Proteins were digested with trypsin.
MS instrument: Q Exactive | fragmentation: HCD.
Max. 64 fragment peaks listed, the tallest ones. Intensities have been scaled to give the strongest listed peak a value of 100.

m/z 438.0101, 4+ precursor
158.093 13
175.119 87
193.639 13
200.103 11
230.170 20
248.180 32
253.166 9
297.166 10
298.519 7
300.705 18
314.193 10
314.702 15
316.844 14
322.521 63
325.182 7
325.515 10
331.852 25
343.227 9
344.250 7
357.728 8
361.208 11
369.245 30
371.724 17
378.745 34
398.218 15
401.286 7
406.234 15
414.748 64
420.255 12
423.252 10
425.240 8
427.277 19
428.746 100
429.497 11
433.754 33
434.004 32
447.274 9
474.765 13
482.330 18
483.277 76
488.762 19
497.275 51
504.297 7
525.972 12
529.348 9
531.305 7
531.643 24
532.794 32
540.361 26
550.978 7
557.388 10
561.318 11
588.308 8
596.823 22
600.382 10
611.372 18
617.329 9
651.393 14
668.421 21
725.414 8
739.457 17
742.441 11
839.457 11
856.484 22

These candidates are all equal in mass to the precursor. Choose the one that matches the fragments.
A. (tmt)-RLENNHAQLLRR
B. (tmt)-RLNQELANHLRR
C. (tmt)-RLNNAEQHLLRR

Answer: A

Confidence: 0.99
Peak labels:
b5^2 428.75
y1 175.12
b6^2 497.28
y6^2 378.75
prec-NH3^4 433.75
prec-NH3^4+i 434.00
b7^2 532.79
y4-NH3 540.36
b6^3 331.85
b5 856.48
b8^2 596.82
y5-NH3 668.42
intact tag 230.17
b6-NH3^2 488.76
y3-NH3 427.28
b2-NH3 482.33
b3-NH3 611.37
b4^2 371.72
y6-NH3 739.46
b8^3 398.22
b3^2 314.70
b1^2 193.64
y1-NH3 158.09
internal-AQ 200.10
y9^2 561.32
b5-NH3 839.46
b4 742.44
y4 557.39
y2-NH3 314.19
y7^2 447.27
y10-NH3^2 617.33
y5^2 343.23
b8-NH3^2 588.31
b4-NH3 725.41
y8^2 504.30
y7^3 298.52